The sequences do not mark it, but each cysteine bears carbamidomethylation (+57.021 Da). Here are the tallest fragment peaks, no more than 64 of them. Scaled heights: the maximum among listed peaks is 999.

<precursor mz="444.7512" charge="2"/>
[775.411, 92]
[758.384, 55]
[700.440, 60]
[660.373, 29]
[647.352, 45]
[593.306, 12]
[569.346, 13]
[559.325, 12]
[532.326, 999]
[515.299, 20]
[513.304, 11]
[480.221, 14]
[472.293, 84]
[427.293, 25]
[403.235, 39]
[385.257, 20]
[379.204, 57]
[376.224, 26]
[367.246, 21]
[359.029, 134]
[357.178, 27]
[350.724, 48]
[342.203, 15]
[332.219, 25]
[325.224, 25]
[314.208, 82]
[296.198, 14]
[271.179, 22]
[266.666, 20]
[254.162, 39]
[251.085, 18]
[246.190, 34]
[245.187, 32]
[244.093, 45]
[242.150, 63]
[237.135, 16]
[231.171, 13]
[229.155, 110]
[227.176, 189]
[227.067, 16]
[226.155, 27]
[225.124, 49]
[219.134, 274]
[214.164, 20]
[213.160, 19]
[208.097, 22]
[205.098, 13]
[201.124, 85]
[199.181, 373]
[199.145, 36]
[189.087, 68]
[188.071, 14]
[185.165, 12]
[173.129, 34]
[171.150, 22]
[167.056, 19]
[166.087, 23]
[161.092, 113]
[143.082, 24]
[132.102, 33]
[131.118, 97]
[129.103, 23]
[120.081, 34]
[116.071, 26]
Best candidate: IQDPRLF
Match confidence: firm
Chemical formula: C41H65N11O11; Precursor mass error: +1.5 ppm; Matched intensity: 37%; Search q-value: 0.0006; Protein match: Polymeric immunoglobulin receptor (PIGR, P01833); Precursor neutral mass: 887.488 Da; Peptide ends: one end was not made by the enzyme
Peak identities:
- y4, 532.33
- y6, 775.41
- b2, 242.15
- y6-H2O 2+, 379.20
- y6-NH3, 758.38
- b2-NH3, 225.12
- y5, 647.35
- immonium F, 120.08
- b3, 357.18
- y1, 166.09
- int PRL, 367.25
- y4-NH3, 515.30
- y4 2+, 266.67
- b5-NH3, 593.31

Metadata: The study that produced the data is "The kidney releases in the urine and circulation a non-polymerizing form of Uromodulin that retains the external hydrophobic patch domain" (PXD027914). The material is from Homo sapiens. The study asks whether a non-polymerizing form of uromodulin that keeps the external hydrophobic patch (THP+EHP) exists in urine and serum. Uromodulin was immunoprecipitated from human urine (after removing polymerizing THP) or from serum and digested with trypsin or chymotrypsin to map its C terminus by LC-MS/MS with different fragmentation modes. Recorded for this sample: method: Orbitrap Fusion Lumos, chymotrypsin digest, EThcD. For digestion, chymotrypsin was used. Fragmentation | HCD.